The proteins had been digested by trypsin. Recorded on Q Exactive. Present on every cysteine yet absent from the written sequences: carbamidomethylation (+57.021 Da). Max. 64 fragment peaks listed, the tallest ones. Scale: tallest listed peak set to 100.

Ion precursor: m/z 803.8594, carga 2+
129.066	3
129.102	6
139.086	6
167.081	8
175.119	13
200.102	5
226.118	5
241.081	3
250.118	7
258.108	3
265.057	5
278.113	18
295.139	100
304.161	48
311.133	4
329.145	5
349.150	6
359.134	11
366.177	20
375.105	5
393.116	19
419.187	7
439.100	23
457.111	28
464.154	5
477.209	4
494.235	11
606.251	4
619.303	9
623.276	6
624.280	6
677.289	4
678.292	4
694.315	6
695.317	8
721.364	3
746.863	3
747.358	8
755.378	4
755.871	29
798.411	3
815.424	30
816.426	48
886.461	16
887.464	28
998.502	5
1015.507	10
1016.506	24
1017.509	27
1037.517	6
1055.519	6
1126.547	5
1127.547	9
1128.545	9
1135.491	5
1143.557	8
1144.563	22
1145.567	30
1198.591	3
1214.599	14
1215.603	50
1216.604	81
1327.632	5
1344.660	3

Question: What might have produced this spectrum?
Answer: S[+79.9663]PQAQEAPVSIDER (near certain)

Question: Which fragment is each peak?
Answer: b3-H3PO4 295.14 | y2 304.16 | y7 815.42 | b4-H3PO4 366.18 | b3 393.12 | y8 886.46 | y11 1214.60 | y1 175.12 | b5-H3PO4 494.24 | y9 1015.51 | y5 619.30 | b2-H3PO4 167.08 | y10 1143.56 | y3 419.19 | b6-H3PO4 623.28 | b7-H3PO4 694.32 | b2 265.06 | b4 464.15 | b3-H2O 375.11 | internal-AQE 329.15 | internal-AQE-H2O 311.13

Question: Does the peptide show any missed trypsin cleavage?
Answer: No missed sites.

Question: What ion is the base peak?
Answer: The ion b3-H3PO4 gives the peak at m/z 295.139; it corresponds to the first 3 residues (SPQ), charge 1+ after loss of phosphoric acid.

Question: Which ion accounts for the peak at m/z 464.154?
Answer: The peak at m/z 464.154 belongs to b4, i.e. the first 4 residues (SPQA), charge 1+.